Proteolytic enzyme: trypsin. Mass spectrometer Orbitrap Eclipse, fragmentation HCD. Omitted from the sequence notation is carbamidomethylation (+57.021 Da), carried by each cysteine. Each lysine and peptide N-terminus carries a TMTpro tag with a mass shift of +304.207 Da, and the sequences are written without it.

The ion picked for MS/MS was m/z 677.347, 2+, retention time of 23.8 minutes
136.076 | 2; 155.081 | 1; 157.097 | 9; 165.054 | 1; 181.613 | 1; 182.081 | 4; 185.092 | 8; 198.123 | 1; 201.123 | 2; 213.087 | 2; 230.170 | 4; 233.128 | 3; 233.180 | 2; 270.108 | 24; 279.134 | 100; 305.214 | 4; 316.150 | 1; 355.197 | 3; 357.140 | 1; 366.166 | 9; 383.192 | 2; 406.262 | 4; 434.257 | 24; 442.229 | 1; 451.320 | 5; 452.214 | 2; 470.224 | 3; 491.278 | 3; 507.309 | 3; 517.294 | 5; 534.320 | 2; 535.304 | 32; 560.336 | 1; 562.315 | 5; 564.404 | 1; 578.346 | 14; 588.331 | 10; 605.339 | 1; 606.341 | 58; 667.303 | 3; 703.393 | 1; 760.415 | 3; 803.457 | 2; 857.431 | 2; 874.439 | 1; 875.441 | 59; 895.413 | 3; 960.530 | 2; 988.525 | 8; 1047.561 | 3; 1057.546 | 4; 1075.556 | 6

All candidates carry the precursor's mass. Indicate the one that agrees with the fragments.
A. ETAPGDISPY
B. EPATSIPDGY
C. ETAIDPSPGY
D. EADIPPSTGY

The answer is A.

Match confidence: secure
Peaks accounted for: 182.081: y1; 279.134: y2; 366.166: y3; 434.257: b1; 535.304: b2; 606.341: b3; 703.393: b4; 760.415: b5; 875.441: b6; 988.525: b7; 1075.556: b8; 517.294: b2-H2O; 588.331: b3-H2O; 857.431: b6-H2O; 1057.546: b8-H2O; 406.262: a1; 507.309: a2; 578.346: a3; 960.530: a7; 1047.561: a8; 155.081: internal PG; 157.097: internal SP-CO; 185.092: internal SP; 201.123: internal IS; 270.108: internal PGD; 316.150: internal DIS; 383.192: internal PGDI; 470.224: internal PGDIS; 136.076: imm(Y); 305.214: cleaved tag